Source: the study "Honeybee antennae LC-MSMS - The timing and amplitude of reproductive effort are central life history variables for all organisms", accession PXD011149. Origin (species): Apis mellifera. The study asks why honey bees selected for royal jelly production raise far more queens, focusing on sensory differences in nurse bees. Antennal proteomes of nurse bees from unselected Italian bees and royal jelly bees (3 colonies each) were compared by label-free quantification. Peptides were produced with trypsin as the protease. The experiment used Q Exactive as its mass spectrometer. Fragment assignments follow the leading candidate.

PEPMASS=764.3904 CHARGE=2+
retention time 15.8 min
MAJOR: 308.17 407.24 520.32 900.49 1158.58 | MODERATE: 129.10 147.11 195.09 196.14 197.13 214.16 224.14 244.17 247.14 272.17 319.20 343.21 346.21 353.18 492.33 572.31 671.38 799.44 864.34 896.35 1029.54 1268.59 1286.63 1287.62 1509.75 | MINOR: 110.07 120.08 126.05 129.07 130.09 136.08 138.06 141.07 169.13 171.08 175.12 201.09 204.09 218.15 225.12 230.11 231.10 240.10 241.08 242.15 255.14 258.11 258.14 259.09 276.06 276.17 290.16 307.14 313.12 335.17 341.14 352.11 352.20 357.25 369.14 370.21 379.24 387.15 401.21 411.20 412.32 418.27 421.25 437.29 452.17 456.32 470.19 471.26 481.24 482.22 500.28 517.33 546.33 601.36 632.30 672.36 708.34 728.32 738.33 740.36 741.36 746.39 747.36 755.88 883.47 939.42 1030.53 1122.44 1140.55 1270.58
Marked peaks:
m/z 900.49: y8
m/z 1158.58: y10
m/z 572.31: y5
m/z 1286.63: y11
m/z 1029.54: y9
m/z 799.44: y7
m/z 671.38: y6
m/z 353.18: b3-NH3
m/z 224.14: b2-H2O
m/z 272.17: y2
m/z 214.16: a2
m/z 343.21: y3
m/z 175.12: y1
m/z 225.12: b2-NH3
m/z 471.26: y4
m/z 242.15: b2
m/z 482.22: b4-NH3
m/z 352.20: b3-H2O
m/z 255.14: y2-NH3
m/z 755.88: precursor-NH3^2
m/z 387.15: int QEE
m/z 370.21: b3
m/z 481.24: b4-H2O
m/z 369.14: int QEE-H2O
Candidates, best first:
- QLQEETQVTQAPR, 0.99
PTMs: none
Explained intensity: 38%
Cleavages seen: 11 of 12
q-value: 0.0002
From protein: Titin (LOC551259, A0A7M7ML53)
Organism: Apis mellifera
Stretches of unproven order: Q1-L2